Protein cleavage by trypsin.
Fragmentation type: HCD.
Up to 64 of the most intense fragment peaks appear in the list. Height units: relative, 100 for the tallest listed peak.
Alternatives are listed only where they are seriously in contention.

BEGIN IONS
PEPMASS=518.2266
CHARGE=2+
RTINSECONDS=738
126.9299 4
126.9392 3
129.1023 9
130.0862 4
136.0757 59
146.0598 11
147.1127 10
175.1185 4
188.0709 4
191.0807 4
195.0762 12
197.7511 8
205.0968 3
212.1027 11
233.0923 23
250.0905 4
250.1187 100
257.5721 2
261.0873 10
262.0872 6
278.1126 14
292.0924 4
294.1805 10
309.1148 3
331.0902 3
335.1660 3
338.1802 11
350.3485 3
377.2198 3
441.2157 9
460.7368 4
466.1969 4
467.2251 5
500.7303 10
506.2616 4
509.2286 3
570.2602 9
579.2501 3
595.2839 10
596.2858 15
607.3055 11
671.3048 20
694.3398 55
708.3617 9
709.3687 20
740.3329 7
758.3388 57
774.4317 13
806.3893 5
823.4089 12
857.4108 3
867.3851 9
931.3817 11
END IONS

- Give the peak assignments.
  {"250.1187": "a2", "136.0757": "immonium Y", "758.3388": "y6", "694.3398": "y6-CH4SO", "671.3048": "y5", "278.1126": "b2", "607.3055": "y5-CH4SO", "294.1805": "y2", "261.0873": "b2-NH3", "147.1127": "y1", "129.1023": "y1-H2O", "441.2157": "y3", "570.2602": "y4", "740.3329": "y6-H2O", "466.1969": "b4", "130.0862": "y1-NH3", "506.2616": "y4-CH4SO", "377.2198": "y3-CH4SO"}

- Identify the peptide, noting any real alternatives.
  NYSTEM(ox)FK [0.99]

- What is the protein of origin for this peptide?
  Myosin heavy chain, striated muscle (AWC38_SpisGene5058, A0A2B4SM05), residues 1463 to 1470.

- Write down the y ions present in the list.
  y1, y2, y3, y4, y5 and y6.